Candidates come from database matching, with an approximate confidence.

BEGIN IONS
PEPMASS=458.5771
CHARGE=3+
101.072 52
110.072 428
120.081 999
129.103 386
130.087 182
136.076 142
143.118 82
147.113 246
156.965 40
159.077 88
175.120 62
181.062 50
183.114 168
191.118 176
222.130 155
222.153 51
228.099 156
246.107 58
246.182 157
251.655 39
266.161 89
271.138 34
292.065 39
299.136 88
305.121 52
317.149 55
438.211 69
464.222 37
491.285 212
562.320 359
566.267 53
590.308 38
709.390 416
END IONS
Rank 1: HKGDQVFASSAVK
Posterior probability: 99%
Mods: none; Chemical formula: C60H96N18O19; Calculated monoisotopic mass: 1372.7099 Da; Precursor mass error: -0.3 ppm; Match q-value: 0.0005; From protein: Plasma membrane ATPase (SMACR_02399, A0A8S8ZI81); Protein positions: 242-254; Protein's organism: Sordaria macrospora; Neutral mass: 1372.709 Da
Annotation:
120.081 Imm-F
110.072 Imm-H
709.390 y7
129.103 y1-H2O
562.320 y6
147.113 y1
491.285 y5
130.087 y1-NH3
246.182 y2
228.099 int ASS-H2O
266.161 b2
159.077 int AS
438.211 b4
246.107 int ASS
317.149 int ASSA
566.267 b5
101.072 Imm-Q

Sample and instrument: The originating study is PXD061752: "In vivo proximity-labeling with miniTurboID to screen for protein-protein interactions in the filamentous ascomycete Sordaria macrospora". This sample is of Sordaria macrospora origin. Conditions of this sample: material: mycelium, biotin affinity-enriched proteins; medium: Biomalt maize medium. Proteolysis: trypsin. Tandem mass spectra were obtained on Q Exactive HF. The software merged each recognised isotope cluster into one peak at charge 1.